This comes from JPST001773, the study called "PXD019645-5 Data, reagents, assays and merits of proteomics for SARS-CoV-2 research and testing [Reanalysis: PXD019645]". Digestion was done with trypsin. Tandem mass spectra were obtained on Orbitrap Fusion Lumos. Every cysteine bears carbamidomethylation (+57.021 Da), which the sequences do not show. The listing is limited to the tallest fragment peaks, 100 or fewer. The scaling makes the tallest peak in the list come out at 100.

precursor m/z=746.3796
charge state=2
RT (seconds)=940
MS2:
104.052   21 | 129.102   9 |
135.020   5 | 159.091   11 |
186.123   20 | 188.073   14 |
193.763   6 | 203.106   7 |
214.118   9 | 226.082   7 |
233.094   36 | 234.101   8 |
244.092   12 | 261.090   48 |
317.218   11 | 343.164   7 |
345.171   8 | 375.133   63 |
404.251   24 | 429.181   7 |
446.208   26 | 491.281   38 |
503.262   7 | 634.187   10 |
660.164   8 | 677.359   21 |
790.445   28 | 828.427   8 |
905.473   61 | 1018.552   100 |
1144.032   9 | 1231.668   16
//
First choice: MENVLDLWSSGLK
Chance of being right: 99%
Modified residues: none
Precursor error: +0.5 ppm
Order not fixed by the main ion series: M1-E2, G11-K13
What each peak is: 104.052 is Imm-M, 129.102 is y(1)-H2O, 159.091 is Imm-W, 186.123 is int. NV-CO, 214.118 is int. NV, 226.082 is int. EN-H2O, 233.094 is a(2), 244.092 is int. EN, 261.090 is b(2), 317.218 is y(3), 375.133 is b(3), 404.251 is y(4), 491.281 is y(5), 677.359 is y(6), 790.445 is y(7), 905.473 is y(8), 1018.552 is y(9), 1231.668 is y(11)